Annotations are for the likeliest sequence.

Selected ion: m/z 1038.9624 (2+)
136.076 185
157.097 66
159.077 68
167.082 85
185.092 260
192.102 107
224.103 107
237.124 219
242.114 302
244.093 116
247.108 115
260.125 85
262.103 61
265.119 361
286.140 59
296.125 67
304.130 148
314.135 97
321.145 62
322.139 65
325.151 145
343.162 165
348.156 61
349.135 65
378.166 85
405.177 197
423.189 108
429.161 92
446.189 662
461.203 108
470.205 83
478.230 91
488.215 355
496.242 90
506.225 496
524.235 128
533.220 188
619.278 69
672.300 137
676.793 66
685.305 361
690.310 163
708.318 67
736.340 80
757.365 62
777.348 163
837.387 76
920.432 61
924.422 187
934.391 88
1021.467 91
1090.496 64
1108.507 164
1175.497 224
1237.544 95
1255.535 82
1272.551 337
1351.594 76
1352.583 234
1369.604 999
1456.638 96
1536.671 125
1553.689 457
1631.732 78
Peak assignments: 262.103: y2+ +EN; 349.135: y3+ +S; 446.189: y4+ +P; 533.220: y5+ +S; 934.391: y8+ +HYT; 1175.497: y11+ +PGS; 1272.551: y12+ +P; 1369.604: y13+ +P; 685.305: y13++; 1456.638: y14+ +S; 1553.689: y15+ +P; 777.348: y15++; 265.119: b2+ +YT; 322.139: b3+ +G; 423.189: b4+ +T; 524.235: b5+ +T; 708.318: b7+ +PS; 1631.732: b16+; 244.093: y2-H2O+; 429.161: y4-NH3+; 1255.535: y12-NH3+; 1351.594: y13-H2O+; 1352.583: y13-NH3+; 676.793: y13-NH3++; 1536.671: y15-NH3+; 247.108: b2-H2O+; 304.130: b3-H2O+; 405.177: b4-H2O+; 506.225: b5-H2O+; 690.310: b7-H2O+; 237.124: a2+; 496.242: a5+; 157.097: PS-CO internal; 159.077: TG internal; 167.082: PS-H2O internal; 185.092: PS internal; 224.103: PGS-H2O internal; 242.114: PGS internal; 260.125: TGT internal; 286.140: TPS internal; 296.125: PSE-H2O internal; 314.135: PSE internal; 136.076: immonium Y
Plausible peptides:
* YTGTTPSPPPGSHYTSPSEN (99%)
Calculated mass: 2075.9072 Da; Precursor mass error: +1.5 ppm; Intensity explained: 78%; Protein's organism: Homo sapiens; Measured neutral mass: 2075.910 Da; Order not shown by the fragments: Y1-T2, P10-S12, H13-T15, E19-N20

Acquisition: Derived from Homo sapiens. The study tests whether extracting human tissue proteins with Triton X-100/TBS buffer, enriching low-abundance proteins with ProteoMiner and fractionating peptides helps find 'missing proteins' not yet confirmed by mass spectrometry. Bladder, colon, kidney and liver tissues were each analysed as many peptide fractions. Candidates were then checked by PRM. Sample details: material: bladder tissue; method: LC-MS/MS, Q Exactive HF. Fragmentation mode: HCD.